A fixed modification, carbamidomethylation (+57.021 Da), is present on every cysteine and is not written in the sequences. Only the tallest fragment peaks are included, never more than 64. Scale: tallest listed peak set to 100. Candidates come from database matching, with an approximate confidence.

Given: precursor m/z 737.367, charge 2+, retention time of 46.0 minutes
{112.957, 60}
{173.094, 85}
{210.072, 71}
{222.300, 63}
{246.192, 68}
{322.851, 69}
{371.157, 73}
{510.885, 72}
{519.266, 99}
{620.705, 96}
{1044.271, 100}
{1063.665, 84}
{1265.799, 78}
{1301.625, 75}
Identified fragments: none
What it could be: no reliable match

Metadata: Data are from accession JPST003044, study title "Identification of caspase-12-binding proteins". The specimen is from Homo sapiens. Sample details: strain: HEK293; material: cell lysate; genotype: stably expressing Strep-tagged cat caspase-12; extract: Strep-Tactin affinity purification; method: nanoLC C18, Q Exactive Plus, data-dependent acquisition. Proteins were proteolysed with trypsin. Fragmented by HCD.